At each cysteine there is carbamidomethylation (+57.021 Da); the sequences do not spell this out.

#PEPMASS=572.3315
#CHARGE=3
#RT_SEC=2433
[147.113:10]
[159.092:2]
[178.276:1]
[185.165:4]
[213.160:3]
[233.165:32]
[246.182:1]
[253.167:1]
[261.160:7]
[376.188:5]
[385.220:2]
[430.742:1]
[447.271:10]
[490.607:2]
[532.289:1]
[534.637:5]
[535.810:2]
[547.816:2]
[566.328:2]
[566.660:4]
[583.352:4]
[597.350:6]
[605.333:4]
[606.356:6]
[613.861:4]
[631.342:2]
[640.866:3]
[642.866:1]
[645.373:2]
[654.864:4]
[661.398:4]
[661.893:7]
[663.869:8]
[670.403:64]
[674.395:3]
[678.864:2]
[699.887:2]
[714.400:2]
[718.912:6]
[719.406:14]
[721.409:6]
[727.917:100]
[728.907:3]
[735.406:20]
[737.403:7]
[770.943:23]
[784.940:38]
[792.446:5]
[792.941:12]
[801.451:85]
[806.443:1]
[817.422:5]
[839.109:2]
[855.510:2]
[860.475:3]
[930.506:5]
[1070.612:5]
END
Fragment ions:
147.113,y1
159.092,immonium W
233.165,a2
246.182,y2
261.160,b2
376.188,b3
385.220,DIR internal
430.742,y7 2+
447.271,y11 3+
532.289,FDIR internal
534.637,y13 3+
535.810,y9 2+
566.328,parent-H2O 3+
566.660,parent-NH3 3+
613.861,y10 2+
642.866,b10 2+
645.373,b5
661.398,y11-H2O 2+
661.893,y11-NH3 2+
670.403,y11 2+
674.395,y6
699.887,b11 2+
718.912,y12-H2O 2+
719.406,y12-NH3 2+
727.917,y12 2+
735.406,b12 2+
784.940,b13 2+
792.446,y13-H2O 2+
792.941,y13-NH3 2+
801.451,y13 2+
855.510,b7
860.475,y7
1070.612,y9
Hits: {"LFDIRPIWSRNAVK": "99%"}
Modifications: none; Molecular formula: C80H127N23O19; Theoretical neutral mass: 1713.9679 Da; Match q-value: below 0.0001; Protein: General transcription factor 3C polypeptide 5 (GTF3C5, Q9Y5Q8); Position in protein: 257-270

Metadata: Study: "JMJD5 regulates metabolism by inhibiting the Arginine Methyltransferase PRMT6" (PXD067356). Organisms in this study: Homo sapiens and Mus musculus. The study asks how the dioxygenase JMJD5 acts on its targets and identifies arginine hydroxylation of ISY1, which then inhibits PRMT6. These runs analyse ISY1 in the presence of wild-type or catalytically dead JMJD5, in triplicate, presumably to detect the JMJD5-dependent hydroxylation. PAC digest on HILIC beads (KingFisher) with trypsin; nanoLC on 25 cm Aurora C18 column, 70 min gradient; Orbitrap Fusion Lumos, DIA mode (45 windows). Sample details: genotype: JMJD5 catalytically dead mutant. The proteins had been digested by trypsin. Note that the data were acquired on Orbitrap Fusion Lumos with HCD fragmentation.